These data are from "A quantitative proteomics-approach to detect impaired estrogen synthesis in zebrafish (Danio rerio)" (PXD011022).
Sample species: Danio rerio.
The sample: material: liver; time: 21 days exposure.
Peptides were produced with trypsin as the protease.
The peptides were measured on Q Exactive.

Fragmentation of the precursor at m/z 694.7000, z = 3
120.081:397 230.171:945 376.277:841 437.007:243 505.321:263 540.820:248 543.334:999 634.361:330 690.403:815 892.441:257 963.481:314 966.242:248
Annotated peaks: 376.277 [y1 +K[TMT6plex]], 505.321 [y2 +E], 634.361 [y3 +E], 892.441 [y5 +EE], 963.481 [y6 +A], 543.334 [b3 +[TMT6plex]-IAE], 690.403 [b4 +F], 120.081 [Imm-F], 230.171 [intact tag]
Assignment: [TMT6plex]-IAEFTTNLAEEEEK[TMT6plex] (prob. 99%)
Calculated mass: 2081.0934 Da | Error: -7.3 ppm | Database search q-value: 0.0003 | From protein: Myosin-9 isoform X1 (myh9b, A0AC58J082) | Stretches of unproven order: I1-E3, T5-L8